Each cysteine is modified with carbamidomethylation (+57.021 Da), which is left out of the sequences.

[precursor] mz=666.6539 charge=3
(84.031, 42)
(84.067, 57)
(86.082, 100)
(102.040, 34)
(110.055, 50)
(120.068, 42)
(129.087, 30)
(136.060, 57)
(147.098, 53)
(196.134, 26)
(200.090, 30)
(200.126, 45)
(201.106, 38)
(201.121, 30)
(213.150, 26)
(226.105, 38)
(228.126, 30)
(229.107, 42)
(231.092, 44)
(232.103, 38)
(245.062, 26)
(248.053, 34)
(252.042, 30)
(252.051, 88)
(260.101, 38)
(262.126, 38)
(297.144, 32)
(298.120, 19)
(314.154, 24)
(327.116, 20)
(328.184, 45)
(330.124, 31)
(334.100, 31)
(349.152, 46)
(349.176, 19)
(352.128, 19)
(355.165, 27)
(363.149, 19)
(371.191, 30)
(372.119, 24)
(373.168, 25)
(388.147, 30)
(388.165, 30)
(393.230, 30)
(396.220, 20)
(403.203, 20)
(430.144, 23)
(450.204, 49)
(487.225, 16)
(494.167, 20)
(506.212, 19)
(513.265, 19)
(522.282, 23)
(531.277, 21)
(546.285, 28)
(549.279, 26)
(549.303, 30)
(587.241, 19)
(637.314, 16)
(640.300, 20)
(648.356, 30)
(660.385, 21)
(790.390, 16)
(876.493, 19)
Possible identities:
* NICVIGSCSMDLVVTSDK: 0.90
Modified residues: only the fixed ones | Formula: C81H140N22O30S3 | Precursor mass error: +6.5 ppm | Intensity explained: 8% | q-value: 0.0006 | Taxon: Bacillus subtilis | Stretches of unproven order: N1-C3, I5-L12, V14-T15, S16-K18
Assigned peaks: 349.176 is y3; 549.279 is y5; 648.356 is y6; 388.165 is b3; 487.225 is b4; 531.277 is y5-H2O; 640.300 is b6-NH3

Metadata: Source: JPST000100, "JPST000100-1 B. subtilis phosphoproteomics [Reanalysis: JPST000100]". Sample from Bacillus subtilis. Recorded for this sample: extract: phosphopeptide enrichment. The digestion used trypsin. What were the spectra measured on? TripleTOF 5600.